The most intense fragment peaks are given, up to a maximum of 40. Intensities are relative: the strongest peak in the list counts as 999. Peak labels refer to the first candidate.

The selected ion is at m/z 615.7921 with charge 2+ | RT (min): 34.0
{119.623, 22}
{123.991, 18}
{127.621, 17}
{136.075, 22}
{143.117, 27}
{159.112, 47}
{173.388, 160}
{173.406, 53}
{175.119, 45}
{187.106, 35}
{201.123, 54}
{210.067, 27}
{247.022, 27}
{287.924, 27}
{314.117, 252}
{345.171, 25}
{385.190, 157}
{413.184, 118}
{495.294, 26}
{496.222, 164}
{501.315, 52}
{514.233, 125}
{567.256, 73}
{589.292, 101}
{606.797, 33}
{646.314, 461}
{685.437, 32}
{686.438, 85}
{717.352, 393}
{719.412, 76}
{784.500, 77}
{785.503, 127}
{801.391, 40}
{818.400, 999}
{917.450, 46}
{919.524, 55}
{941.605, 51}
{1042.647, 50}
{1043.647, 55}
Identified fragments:
175.119 y1
589.292 y5
646.314 y6
717.352 y7
818.400 y8
314.117 b3
413.184 b4
514.233 b5
496.222 b5-H2O
567.256 b6-H2O
385.190 a4
201.123 internal VT
Candidate sequences:
1) C(pyrocam)VAVTAGGELDR | moderate
Precursor neutral mass: 1229.570 Da

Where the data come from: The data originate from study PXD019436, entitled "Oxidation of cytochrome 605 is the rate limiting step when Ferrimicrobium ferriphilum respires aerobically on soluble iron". The sample derives from Ferrimicrobium acidiphilum DSM 19497. Experimental condition: run type: fraction series; strain: DSM 19497; material: cells; fraction: basic reverse phase fraction 05. Proteolysis was carried out with trypsin. Precursors were fragmented using HCD; instrument: Orbitrap Fusion.